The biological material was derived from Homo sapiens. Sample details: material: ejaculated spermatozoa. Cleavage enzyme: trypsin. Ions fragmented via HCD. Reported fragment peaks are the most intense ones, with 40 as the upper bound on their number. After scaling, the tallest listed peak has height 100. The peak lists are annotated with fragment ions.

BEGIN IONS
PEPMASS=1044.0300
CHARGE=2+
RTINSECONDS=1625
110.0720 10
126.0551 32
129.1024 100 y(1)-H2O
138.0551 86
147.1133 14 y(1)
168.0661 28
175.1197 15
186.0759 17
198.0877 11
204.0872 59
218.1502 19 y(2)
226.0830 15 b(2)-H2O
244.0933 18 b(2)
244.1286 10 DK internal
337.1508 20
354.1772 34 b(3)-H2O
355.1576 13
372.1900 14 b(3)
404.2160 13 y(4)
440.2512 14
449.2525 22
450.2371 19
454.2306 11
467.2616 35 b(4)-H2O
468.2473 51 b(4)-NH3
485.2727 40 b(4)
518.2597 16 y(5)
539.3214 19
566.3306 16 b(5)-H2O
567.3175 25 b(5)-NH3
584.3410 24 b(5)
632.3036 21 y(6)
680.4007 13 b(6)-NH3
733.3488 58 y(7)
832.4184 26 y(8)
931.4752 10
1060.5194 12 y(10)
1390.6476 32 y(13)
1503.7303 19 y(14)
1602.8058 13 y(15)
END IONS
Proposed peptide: QDKIVISQDEVVTNNGEAK
Confidence in the match: 0.90
Modified residues: none | Source protein: Mucin-6 (MUC6, Q6W4X9) | Stretches of unproven order: Q1-D2, S7-D9, E10-V11, G16-E17